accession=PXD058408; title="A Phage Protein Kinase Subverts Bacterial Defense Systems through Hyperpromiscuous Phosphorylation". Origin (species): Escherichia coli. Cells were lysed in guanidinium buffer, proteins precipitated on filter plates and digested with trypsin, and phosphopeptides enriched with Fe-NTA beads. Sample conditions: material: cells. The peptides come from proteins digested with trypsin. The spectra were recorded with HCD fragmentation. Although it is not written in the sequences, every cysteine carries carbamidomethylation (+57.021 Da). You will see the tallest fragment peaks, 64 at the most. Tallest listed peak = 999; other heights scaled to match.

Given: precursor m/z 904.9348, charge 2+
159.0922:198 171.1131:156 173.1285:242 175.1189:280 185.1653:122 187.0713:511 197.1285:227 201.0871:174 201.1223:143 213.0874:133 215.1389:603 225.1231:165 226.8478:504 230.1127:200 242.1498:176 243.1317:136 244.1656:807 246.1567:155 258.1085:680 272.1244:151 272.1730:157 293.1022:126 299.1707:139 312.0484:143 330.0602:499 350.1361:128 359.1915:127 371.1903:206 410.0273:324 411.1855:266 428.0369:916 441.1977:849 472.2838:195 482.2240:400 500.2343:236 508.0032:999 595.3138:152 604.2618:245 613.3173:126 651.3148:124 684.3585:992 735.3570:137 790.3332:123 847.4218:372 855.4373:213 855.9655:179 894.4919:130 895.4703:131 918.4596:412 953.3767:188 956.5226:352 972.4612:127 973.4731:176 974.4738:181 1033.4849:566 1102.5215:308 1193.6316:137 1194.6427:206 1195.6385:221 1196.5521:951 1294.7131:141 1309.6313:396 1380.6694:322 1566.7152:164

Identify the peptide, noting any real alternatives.
EIGEALYDAYPDLDPK (99%)

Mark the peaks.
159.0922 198 none
171.1131 156 none
173.1285 242 none
175.1189 280 none
185.1653 122 none
187.0713 511 none
197.1285 227 none
201.0871 174 none
201.1223 143 none
213.0874 133 none
215.1389 603 a2
225.1231 165 b2-H2O
226.8478 504 none
230.1127 200 none
242.1498 176 none
243.1317 136 b2
244.1656 807 y2
246.1567 155 none
258.1085 680 internal-GEA
272.1244 151 none
272.1730 157 none
293.1022 126 none
299.1707 139 none
312.0484 143 none
330.0602 499 none
350.1361 128 internal-YDA
359.1915 127 y3
371.1903 206 internal-IGEA
410.0273 324 none
411.1855 266 b4-H2O
428.0369 916 none
441.1977 849 internal-PDLD
472.2838 195 y4
482.2240 400 b5-H2O
500.2343 236 b5
508.0032 999 none
595.3138 152 b6-H2O
604.2618 245 none
613.3173 126 b6
651.3148 124 none
684.3585 992 y6
735.3570 137 none
790.3332 123 none
847.4218 372 y7
855.4373 213 none
855.9655 179 none
894.4919 130 none
895.4703 131 none
918.4596 412 y8
953.3767 188 none
956.5226 352 none
972.4612 127 none
973.4731 176 none
974.4738 181 none
1033.4849 566 y9
1102.5215 308 none
1193.6316 137 none
1194.6427 206 none
1195.6385 221 none
1196.5521 951 y10
1294.7131 141 none
1309.6313 396 y11
1380.6694 322 y12
1566.7152 164 y14

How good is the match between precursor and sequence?
The error is +1.9 ppm, given a calculated m/z of 904.9331.

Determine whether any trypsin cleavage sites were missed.
Zero missed sites.

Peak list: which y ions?
y2, y3, y4, y6, y7, y8, y9, y10, y11, y12 and y14.

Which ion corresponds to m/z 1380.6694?
m/z 1380.6694: y12, the last 12 residues (ALYDAYPDLDPK), charge 1+.